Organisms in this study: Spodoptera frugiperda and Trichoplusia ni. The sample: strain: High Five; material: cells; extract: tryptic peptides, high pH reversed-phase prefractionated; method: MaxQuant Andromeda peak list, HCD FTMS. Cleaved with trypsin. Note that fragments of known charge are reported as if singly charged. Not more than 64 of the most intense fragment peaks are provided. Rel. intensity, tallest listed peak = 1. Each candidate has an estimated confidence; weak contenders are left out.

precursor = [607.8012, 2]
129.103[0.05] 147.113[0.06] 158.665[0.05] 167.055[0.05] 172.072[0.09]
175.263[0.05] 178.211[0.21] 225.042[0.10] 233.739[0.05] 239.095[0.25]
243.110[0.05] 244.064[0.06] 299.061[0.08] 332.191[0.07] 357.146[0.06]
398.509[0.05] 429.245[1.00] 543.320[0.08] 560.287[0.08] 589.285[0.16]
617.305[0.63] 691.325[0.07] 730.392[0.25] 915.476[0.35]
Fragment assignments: 147.113 -> y1 +K | 332.191 -> y3 +GQ | 429.245 -> y4 +P | 560.287 -> y5 +M | 617.305 -> y6 +G | 730.392 -> y7 +I | 915.476 -> y9 +GQ | 172.072 -> b2 +GN | 357.146 -> b4 +QG | 129.103 -> y1-H2O | 243.110 -> int. NQ
Assignment: GNQGQIGMPGQK
Estimated confidence: confident, 99%
Calculated monoisotopic mass: 1213.5874 Da
Precursor mass error: +0.4 ppm
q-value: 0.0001
Protein: Collagen alpha-1(IV) chain (LOC113501210, A0A7E5WBL6)
Organism: Trichoplusia ni
Residues whose order the peaks leave open: G1-N2, G10-Q11